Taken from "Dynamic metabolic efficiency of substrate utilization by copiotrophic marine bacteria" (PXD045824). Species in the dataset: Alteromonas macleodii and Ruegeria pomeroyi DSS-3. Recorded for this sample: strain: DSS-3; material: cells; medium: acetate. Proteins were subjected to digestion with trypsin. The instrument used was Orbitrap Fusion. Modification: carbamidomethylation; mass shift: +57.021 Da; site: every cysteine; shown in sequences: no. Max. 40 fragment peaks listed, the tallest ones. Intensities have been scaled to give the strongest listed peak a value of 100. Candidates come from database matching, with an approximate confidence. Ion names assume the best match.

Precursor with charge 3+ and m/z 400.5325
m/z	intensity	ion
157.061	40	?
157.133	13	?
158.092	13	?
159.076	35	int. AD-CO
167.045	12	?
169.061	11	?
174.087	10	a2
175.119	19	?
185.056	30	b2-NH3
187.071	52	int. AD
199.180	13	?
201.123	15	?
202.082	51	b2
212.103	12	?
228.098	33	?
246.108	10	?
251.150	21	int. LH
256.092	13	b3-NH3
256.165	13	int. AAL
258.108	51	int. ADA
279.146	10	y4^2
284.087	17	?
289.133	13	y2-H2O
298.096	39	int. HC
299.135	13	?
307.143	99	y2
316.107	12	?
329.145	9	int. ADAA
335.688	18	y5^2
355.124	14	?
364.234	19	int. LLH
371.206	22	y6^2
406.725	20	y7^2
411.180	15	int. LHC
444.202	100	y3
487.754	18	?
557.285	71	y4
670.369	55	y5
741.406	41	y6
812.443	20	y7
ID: SNADAALLHCK (prob. 0.99)
Precursor error: -0.7 ppm | Bond coverage: 7 of 10 | Source protein: Acetyl-coenzyme A synthetase (acs, Q5LSF5) | Location: 206-216 | Observed mass: 1198.576 Da